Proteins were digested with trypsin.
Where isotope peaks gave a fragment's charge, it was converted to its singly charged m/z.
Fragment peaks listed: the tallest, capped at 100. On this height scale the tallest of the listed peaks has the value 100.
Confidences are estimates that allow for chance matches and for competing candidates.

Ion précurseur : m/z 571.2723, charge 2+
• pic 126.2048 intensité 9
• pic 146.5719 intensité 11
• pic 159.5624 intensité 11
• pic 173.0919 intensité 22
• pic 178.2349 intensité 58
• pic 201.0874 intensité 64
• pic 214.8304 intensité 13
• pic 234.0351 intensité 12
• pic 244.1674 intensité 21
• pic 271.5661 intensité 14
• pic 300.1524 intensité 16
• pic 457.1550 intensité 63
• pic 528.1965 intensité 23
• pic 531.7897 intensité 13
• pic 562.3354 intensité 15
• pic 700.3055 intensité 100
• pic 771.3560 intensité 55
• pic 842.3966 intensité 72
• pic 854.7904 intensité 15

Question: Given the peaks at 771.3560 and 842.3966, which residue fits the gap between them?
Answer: The match is alanine (A): gap 71.0406, residue mass 71.0371.

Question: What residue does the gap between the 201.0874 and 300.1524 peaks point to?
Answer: With a residue mass of 99.0684, valine (V) matches the gap of 99.0650.

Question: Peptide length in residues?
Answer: It has 11 residues.

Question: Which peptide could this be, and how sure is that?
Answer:
1) AEVAAPEDDPK, near certain, 99%

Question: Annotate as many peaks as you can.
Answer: y2+ at 244.1674, y6+ at 700.3055, y7+ at 771.3560, y8+ at 842.3966, b2+ at 201.0874, b3+ at 300.1524, a2+ at 173.0919, internal PEDD at 457.1550

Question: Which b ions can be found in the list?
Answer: b2 and b3.